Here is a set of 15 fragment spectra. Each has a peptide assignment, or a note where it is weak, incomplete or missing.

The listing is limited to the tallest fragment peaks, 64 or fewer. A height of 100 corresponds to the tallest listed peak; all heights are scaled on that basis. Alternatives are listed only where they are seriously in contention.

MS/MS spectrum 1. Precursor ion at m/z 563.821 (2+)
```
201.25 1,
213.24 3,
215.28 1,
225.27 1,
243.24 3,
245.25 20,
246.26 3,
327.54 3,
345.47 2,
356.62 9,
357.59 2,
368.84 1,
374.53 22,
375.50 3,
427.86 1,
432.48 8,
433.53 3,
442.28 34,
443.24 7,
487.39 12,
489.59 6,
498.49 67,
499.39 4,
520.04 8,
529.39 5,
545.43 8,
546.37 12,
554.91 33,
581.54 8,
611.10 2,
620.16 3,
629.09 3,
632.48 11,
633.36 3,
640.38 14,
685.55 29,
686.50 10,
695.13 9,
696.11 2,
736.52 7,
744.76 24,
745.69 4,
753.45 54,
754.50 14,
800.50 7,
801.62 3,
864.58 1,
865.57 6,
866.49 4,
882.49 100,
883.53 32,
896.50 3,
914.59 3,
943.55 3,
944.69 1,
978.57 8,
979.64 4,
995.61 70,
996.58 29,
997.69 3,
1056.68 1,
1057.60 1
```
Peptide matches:
#1 VLNDPTLELL, 0.99
Labelled peaks:
mz,ion
213.24,b2
245.25,y2
442.28,b4
443.24,b4 iso1
487.39,y4
554.91,p-H2O^2
640.38,b6
685.55,y6
686.50,y6 iso1
736.52,b7-NH3
753.45,b7
754.50,b7 iso1
800.50,y7
801.62,y7 iso1
865.57,b8-NH3
866.49,b8-NH3 iso1
882.49,b8
883.53,b8 iso1
896.50,y8-H2O
914.59,y8
978.57,b9-NH3
979.64,b9-NH3 iso1
995.61,b9
996.58,b9 iso1

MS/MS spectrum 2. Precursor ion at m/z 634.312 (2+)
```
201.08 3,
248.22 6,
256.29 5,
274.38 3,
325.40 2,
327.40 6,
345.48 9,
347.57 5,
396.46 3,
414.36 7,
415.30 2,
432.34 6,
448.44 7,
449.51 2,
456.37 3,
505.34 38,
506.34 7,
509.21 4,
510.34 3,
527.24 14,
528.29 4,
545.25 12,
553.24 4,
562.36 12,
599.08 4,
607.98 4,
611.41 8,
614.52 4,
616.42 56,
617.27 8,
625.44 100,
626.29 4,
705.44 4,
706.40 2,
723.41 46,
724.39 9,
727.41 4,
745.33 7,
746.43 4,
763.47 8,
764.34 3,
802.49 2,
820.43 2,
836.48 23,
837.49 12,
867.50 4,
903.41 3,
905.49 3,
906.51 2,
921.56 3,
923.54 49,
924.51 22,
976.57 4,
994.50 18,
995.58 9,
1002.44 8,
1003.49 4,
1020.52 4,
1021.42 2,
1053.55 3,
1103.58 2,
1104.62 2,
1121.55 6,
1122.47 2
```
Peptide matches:
#1 GSEASLW(diox)GTVTK, 0.90
Labelled peaks:
mz,ion
248.22,y2
256.29,b3-H2O
345.48,b4
432.34,b5
448.44,y4
449.51,y4 iso1
505.34,y5
506.34,y5 iso1
527.24,b6-H2O
528.29,b6-H2O iso1
545.25,b6
562.36,y10^2
625.44,p-H2O^2
705.44,y6-H2O
723.41,y6
724.39,y6 iso1
745.33,b7-H2O
746.43,b7-H2O iso1
763.47,b7
764.34,b7 iso1
802.49,b8-H2O
820.43,b8
836.48,y7
837.49,y7 iso1
903.41,b9-H2O
905.49,y8-H2O
921.56,b9
923.54,y8
924.51,y8 iso1
976.57,y9-H2O
994.50,y9
995.58,y9 iso1
1002.44,b10-H2O
1003.49,b10-H2O iso1
1020.52,b10
1021.42,b10 iso1
1103.58,b11-H2O
1121.55,b11
1122.47,b11 iso1

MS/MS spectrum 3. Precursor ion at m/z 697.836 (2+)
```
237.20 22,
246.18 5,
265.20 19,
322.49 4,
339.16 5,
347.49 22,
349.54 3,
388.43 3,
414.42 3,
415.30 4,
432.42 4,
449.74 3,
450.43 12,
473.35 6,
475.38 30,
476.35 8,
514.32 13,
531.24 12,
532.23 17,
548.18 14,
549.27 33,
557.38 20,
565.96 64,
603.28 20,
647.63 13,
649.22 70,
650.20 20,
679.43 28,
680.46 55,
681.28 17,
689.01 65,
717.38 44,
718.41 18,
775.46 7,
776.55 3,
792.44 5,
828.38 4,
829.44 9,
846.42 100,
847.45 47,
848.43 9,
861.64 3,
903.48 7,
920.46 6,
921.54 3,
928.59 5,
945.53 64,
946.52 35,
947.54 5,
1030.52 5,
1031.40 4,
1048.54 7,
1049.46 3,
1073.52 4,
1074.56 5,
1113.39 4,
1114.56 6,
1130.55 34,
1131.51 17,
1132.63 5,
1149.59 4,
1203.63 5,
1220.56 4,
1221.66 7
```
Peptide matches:
#1 TYGQVENQQTAR, 0.99
Labelled peaks:
mz,ion
237.20,a2
246.18,y2
265.20,b2
473.35,y8^2
475.38,y4
476.35,y4 iso1
531.24,b5-H2O
532.23,b5-NH3
549.27,b5
565.96,y10^2
603.28,y5
647.63,y11^2
689.01,p-H2O^2
717.38,y6
718.41,y6 iso1
775.46,b7-NH3
776.55,b7-NH3 iso1
792.44,b7
828.38,y7-H2O
829.44,y7-NH3
846.42,y7
847.45,y7 iso1
903.48,b8-NH3
920.46,b8
921.54,b8 iso1
945.53,y8
946.52,y8 iso1
1030.52,b9-H2O
1048.54,b9
1049.46,b9 iso1
1073.52,y9
1130.55,y10
1149.59,b10
1203.63,b11-NH3
1220.56,b11

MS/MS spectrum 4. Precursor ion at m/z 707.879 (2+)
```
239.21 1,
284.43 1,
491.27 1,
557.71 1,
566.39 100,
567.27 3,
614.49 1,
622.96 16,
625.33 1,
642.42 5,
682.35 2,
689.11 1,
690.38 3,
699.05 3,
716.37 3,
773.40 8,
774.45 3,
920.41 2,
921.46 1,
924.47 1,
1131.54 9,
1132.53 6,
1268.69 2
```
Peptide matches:
#1 GLLPNFGPGAMNVK, 0.99
Labelled peaks:
mz,ion
491.27,y4
566.39,y11^2
622.96,y12^2
625.33,b6-NH3
642.42,b6
682.35,b7-NH3
699.05,p-H2O^2
716.37,y7
773.40,y8
774.45,y8 iso1
924.47,b10
1131.54,y11
1132.53,y11 iso1
1268.69,b13

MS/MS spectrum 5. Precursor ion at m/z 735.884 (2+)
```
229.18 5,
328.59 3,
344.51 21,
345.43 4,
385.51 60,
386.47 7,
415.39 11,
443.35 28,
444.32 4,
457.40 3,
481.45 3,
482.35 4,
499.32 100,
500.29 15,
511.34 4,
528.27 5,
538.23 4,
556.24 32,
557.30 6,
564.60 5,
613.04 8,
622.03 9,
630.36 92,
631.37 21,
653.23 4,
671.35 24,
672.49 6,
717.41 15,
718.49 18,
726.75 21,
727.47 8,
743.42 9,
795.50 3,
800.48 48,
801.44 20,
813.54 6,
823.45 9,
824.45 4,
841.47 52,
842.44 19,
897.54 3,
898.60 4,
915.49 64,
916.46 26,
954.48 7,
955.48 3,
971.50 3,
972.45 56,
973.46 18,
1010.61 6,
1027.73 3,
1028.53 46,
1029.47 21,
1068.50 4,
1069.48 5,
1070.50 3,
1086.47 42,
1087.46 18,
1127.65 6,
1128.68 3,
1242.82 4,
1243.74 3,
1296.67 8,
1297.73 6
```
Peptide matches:
#1 DLDVLN(deam)GLMNPIR, 0.99
Labelled peaks:
mz,ion
229.18,b2
415.39,a4
443.35,b4
444.32,b4 iso1
482.35,y4-NH3
499.32,y4
500.29,y4 iso1
528.27,a5
538.23,b5-H2O
556.24,b5
557.30,b5 iso1
613.04,y11-H2O^2
622.03,y11^2
630.36,y5
631.37,y5 iso1
671.35,b6
672.49,b6 iso1
726.75,p-H2O^2
743.42,y6
800.48,y7
801.44,y7 iso1
813.54,a8
823.45,b8-H2O
841.47,b8
842.44,b8 iso1
897.54,y8-H2O
915.49,y8
916.46,y8 iso1
954.48,b9-H2O
972.45,b9
973.46,b9 iso1
1010.61,y9-H2O
1028.53,y9
1029.47,y9 iso1
1068.50,b10-H2O
1069.48,b10-NH3
1070.50,b10-NH3 iso1
1086.47,b10
1087.46,b10 iso1
1127.65,y10
1128.68,y10 iso1
1242.82,y11
1243.74,y11 iso1
1296.67,b12
1297.73,b12 iso1

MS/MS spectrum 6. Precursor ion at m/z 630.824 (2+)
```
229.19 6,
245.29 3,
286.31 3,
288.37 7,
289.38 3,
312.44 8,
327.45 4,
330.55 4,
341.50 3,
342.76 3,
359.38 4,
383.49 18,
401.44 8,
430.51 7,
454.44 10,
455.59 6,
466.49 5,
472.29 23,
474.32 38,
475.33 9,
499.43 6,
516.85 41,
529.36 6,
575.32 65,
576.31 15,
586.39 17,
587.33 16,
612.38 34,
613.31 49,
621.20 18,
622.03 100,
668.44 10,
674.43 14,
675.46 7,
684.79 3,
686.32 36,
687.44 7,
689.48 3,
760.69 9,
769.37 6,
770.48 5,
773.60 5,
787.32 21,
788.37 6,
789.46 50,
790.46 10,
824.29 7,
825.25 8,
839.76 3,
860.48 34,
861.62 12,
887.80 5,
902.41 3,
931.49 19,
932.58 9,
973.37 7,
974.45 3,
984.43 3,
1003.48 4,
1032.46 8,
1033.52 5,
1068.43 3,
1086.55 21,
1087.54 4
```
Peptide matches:
#1 DLTAADVTN(deam)AIR, 0.99
Labelled peaks:
mz,ion
229.19,b2
288.37,y2
359.38,y3
472.29,b5
474.32,y4
475.33,y4 iso1
516.85,y10^2
575.32,y5
576.31,y5 iso1
587.33,b6
622.03,p-H2O^2
668.44,b7-H2O
674.43,y6
675.46,y6 iso1
686.32,b7
687.44,b7 iso1
769.37,b8-H2O
787.32,b8
788.37,b8 iso1
789.46,y7
790.46,y7 iso1
860.48,y8
861.62,y8 iso1
902.41,b9
931.49,y9
932.58,y9 iso1
973.37,b10
974.45,b10 iso1
1032.46,y10
1033.52,y10 iso1
1086.55,b11
1087.54,b11 iso1

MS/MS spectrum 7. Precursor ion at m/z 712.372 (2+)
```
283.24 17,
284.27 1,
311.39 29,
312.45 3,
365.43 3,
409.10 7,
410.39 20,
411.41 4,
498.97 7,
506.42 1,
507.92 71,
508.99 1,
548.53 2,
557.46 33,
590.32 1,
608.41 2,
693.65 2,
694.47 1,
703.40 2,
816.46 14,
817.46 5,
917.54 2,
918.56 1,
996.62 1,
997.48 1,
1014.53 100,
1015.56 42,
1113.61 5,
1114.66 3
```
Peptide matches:
#1 FYVPTPNVW(diox)LR, 0.85
Labelled peaks:
mz,ion
283.24,a2
311.39,b2
409.10,y6^2
410.39,b3
411.41,b3 iso1
498.97,y8-H2O^2
506.42,y3
507.92,y8^2
548.53,y9-H2O^2
557.46,y9^2
608.41,b5
816.46,y6
817.46,y6 iso1
1014.53,y8
1015.56,y8 iso1
1113.61,y9
1114.66,y9 iso1

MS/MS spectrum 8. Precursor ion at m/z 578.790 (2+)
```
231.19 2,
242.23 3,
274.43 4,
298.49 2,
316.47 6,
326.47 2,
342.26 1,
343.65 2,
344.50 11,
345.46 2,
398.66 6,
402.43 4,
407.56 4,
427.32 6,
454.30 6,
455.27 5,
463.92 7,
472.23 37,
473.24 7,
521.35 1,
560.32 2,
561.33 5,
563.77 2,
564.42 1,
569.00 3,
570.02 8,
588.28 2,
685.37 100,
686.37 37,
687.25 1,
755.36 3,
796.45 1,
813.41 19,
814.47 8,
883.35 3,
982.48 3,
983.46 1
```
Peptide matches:
#1 N(deam)DIQPWQVR, 0.99
Labelled peaks:
mz,ion
402.43,y3
454.30,b4-H2O
463.92,y7^2
472.23,b4
473.24,b4 iso1
570.02,p-H2O^2
588.28,y4
685.37,y5
686.37,y5 iso1
755.36,b6
813.41,y6
814.47,y6 iso1
883.35,b7
982.48,b8
983.46,b8 iso1

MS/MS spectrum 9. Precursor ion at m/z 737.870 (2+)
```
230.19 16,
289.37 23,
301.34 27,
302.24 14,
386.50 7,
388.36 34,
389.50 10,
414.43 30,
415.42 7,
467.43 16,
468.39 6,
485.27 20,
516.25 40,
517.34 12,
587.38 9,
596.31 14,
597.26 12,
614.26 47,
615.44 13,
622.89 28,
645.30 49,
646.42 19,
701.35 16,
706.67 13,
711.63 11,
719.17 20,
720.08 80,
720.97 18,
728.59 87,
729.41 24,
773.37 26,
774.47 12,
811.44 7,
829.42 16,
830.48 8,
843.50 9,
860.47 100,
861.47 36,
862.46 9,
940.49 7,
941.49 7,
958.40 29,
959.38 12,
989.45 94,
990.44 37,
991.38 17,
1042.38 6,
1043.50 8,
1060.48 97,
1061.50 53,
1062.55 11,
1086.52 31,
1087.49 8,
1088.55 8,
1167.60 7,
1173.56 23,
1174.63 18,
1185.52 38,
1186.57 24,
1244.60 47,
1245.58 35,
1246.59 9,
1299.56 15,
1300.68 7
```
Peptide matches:
#1 TQALAESQEQVNR selected as M+1, 0.99
Labelled peaks:
mz,ion
230.19,b2
388.36,y3
389.50,y3 iso1
485.27,b5
516.25,y4
517.34,y4 iso1
587.38,y10^2
596.31,b6-H2O
614.26,b6
615.44,b6 iso1
622.89,y11^2
645.30,y5
646.42,y5 iso1
701.35,b7
728.59,p-H2O^2
773.37,y6
774.47,y6 iso1
811.44,b8-H2O
829.42,b8
830.48,b8 iso1
860.47,y7
861.47,y7 iso1
940.49,b9-H2O
958.40,b9
959.38,b9 iso1
989.45,y8
990.44,y8 iso1
1042.38,y9-H2O
1043.50,y9-NH3
1060.48,y9
1061.50,y9 iso1
1086.52,b10
1087.49,b10 iso1
1167.60,b11-H2O
1173.56,y10
1174.63,y10 iso1
1185.52,b11
1186.57,b11 iso1
1244.60,y11
1245.58,y11 iso1
1299.56,b12
1300.68,b12 iso1

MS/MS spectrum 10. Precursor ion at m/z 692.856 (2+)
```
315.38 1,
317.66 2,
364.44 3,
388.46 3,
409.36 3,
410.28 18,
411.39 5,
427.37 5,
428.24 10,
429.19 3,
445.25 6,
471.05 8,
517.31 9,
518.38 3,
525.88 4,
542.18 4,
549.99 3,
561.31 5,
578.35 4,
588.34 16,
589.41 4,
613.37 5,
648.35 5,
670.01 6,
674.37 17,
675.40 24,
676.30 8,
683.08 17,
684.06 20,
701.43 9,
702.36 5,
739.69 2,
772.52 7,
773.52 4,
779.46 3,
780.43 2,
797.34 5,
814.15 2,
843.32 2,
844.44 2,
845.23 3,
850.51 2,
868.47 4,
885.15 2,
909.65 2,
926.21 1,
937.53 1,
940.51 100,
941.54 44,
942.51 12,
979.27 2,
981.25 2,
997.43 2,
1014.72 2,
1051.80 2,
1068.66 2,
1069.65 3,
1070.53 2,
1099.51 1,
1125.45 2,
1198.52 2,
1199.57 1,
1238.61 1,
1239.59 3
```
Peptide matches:
#1 GN(deam)GSQPAALAEQIK, 0.95
Labelled peaks:
mz,ion
428.24,b5-NH3
429.19,b5-NH3 iso1
445.25,b5
517.31,y4
518.38,y4 iso1
542.18,b6
578.35,y11^2
588.34,y5
589.41,y5 iso1
613.37,b7
684.06,p-H2O^2
701.43,y6
702.36,y6 iso1
772.52,y7
773.52,y7 iso1
779.46,b9-H2O
797.34,b9
868.47,b10
940.51,y9
941.54,y9 iso1
997.43,b11
1068.66,y10
1125.45,b12
1238.61,b13

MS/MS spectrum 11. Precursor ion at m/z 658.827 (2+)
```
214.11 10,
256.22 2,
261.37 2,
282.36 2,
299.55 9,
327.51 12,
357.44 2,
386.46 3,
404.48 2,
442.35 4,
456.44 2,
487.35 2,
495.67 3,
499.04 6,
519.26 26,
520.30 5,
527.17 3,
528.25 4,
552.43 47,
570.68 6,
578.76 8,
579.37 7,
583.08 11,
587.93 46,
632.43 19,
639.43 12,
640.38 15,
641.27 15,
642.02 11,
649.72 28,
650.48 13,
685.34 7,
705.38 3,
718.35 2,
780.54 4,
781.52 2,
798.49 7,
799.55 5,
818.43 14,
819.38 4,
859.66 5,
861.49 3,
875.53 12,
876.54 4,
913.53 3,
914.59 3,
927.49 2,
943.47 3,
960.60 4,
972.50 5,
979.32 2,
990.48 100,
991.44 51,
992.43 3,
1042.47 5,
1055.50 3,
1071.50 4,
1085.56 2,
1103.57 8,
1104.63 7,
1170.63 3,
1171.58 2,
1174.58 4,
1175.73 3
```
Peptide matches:
#1 AAALN(deam)GWIDEQK, 0.99
Labelled peaks:
mz,ion
214.11,b3
442.35,b5
519.26,y4
520.30,y4 iso1
552.43,y9^2
587.93,y10^2
632.43,y5
649.72,p-H2O^2
685.34,b7
780.54,b8-H2O
798.49,b8
818.43,y6
819.38,y6 iso1
875.53,y7
876.54,y7 iso1
913.53,b9
972.50,y8-H2O
990.48,y8
991.44,y8 iso1
1042.47,b10
1085.56,y9-H2O
1103.57,y9
1104.63,y9 iso1
1170.63,b11
1171.58,b11 iso1
1174.58,y10
1175.73,y10 iso1

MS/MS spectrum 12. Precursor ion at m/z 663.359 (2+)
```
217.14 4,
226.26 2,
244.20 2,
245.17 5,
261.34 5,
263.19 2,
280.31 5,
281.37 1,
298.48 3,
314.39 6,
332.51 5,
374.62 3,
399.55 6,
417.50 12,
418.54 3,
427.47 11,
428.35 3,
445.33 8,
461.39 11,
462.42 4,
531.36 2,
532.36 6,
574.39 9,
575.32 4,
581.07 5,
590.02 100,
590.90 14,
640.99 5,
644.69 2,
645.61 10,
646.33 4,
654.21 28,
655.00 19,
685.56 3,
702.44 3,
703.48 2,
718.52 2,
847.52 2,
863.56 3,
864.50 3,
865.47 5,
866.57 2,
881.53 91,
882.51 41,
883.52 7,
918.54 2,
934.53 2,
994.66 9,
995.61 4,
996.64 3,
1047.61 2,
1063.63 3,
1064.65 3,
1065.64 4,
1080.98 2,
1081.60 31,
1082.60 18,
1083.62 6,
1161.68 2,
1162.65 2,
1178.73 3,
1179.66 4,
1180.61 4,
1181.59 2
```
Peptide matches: unknown

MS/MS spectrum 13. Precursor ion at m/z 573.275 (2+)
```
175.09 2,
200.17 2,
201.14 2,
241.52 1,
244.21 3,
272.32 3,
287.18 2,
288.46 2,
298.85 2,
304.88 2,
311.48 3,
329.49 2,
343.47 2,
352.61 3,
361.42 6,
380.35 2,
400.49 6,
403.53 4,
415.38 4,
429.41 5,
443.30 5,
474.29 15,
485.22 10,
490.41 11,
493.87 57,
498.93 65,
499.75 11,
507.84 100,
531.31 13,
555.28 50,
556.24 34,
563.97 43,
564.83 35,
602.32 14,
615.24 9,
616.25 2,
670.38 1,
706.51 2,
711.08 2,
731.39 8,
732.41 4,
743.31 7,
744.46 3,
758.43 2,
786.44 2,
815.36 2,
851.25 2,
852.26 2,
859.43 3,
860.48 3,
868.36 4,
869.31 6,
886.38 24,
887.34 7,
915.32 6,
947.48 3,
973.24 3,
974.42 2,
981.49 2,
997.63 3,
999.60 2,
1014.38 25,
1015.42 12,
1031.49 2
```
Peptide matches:
#1 GNDQEAKDGVL, 0.99
Labelled peaks:
mz,ion
287.18,b3
507.84,b10^2
531.31,y5
563.97,p-H2O^2
602.32,y6
615.24,b6
616.25,b6 iso1
731.39,y7
732.41,y7 iso1
743.31,b7
744.46,b7 iso1
859.43,y8
915.32,b9
1014.38,b10
1015.42,b10 iso1

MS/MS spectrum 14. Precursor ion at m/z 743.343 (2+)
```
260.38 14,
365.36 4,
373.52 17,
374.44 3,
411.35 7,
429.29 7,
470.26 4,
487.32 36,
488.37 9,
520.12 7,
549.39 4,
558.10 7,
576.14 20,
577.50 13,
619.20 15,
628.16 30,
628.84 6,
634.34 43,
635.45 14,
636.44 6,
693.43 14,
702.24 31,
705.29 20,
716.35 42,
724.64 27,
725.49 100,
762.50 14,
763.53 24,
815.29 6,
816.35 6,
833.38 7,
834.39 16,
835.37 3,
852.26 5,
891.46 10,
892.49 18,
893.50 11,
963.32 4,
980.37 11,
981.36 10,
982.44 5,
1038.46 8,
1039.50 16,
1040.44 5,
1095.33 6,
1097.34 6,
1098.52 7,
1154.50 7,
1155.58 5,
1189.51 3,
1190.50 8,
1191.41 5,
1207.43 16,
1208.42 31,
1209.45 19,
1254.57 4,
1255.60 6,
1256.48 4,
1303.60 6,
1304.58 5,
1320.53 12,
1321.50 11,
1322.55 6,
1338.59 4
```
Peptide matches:
#1 ETTDM(ox)EQ(deam)FNLLK, 0.85
#2 ETTDM(ox)EQFN(deam)LLK, 0.15
Labelled peaks, assuming the first:
mz,ion
260.38,y2
373.52,y3
374.44,y3 iso1
429.29,b4-H2O
470.26,y4-NH3
487.32,y4
488.37,y4 iso1
576.14,b5-H2O
628.16,y10^2
634.34,y5
635.45,y5 iso1
705.29,b6-H2O
763.53,y6
834.39,b7-H2O
852.26,b7
892.49,y7
893.50,y7 iso1
1039.50,y8
1040.44,y8 iso1
1095.33,b9-H2O
1154.50,y9
1155.58,y9 iso1
1208.42,b10-H2O
1255.60,y10
1256.48,y10 iso1
1338.59,y11-H2O

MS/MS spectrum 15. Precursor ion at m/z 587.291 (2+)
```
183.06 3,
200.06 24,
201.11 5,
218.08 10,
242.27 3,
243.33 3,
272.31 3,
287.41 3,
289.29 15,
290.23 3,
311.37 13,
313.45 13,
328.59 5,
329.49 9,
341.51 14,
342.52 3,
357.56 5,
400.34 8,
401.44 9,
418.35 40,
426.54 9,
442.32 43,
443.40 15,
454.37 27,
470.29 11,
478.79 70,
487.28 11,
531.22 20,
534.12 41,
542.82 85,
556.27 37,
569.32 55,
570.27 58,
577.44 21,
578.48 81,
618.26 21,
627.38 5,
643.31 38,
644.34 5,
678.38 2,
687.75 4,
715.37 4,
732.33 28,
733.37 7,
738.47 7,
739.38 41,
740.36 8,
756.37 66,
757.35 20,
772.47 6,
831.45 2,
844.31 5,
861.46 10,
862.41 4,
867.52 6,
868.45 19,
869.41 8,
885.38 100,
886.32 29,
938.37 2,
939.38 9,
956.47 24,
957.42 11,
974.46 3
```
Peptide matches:
#1 AQLENSLEAQA, 0.99
Labelled peaks:
mz,ion
183.06,b2-NH3
200.06,b2
218.08,y2
289.29,y3
418.35,y4
442.32,b4
443.40,b4 iso1
531.22,y5
556.27,b5
578.48,p-H2O^2
618.26,y6
643.31,b6
644.34,b6 iso1
715.37,y7-NH3
732.33,y7
733.37,y7 iso1
738.47,b7-H2O
739.38,b7-NH3
740.36,b7-NH3 iso1
756.37,b7
757.35,b7 iso1
844.31,y8-NH3
861.46,y8
862.41,y8 iso1
867.52,b8-H2O
868.45,b8-NH3
869.41,b8-NH3 iso1
885.38,b8
886.32,b8 iso1
938.37,b9-H2O
939.38,b9-NH3
956.47,b9
974.46,y9

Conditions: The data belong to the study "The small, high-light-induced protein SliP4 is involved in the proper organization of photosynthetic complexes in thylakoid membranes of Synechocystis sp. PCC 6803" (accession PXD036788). Taxonomy: Synechocystis sp. PCC 6803. The study characterises SliP4, a 37-amino-acid high-light-induced protein of Synechocystis sp. PCC 6803, and its association with photosystem I, photosystem II and NDH1 complexes. FLAG-tagged SliP4 and associated proteins were purified from wild-type, PSI-less and PSII-less backgrounds, separated by native and SDS gels, and gel bands or spots were identified by mass spectrometry. The sample was digested using trypsin. Instrument of acquisition: LTQ Orbitrap Velos. Fragment masses are of low resolution, good to about 0.5 m/z.